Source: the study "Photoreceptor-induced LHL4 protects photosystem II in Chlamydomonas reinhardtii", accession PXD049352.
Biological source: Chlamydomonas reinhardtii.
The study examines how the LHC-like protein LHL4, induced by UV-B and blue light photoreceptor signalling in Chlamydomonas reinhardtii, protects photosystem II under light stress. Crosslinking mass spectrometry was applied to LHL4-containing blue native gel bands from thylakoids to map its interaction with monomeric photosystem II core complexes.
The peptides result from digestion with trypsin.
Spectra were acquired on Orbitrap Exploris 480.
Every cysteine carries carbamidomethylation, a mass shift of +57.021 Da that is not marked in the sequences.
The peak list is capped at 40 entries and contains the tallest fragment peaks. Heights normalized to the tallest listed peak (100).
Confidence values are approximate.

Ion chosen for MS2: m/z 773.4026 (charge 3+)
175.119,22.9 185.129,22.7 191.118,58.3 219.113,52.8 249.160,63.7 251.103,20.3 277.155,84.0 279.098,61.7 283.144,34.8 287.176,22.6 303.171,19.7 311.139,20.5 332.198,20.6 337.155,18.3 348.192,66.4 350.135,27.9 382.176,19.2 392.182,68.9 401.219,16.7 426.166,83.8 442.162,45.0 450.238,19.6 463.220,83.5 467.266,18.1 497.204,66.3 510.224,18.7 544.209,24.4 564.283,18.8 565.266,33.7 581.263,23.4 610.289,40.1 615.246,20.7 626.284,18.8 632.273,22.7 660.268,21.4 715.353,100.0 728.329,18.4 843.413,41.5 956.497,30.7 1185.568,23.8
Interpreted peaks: 715.35 is y5; 843.41 is y6; 956.50 is y7; 1185.57 is y9; 175.12 is y1
Peptide matches:
* GPNGLDLN(-nh3)KLKNDIQPWQER (confidence 15%)
* GPN(-nh3)GLDLNKLKNDIQPWQER (confidence 15%)
Positional isomers that this scan does not fully resolve.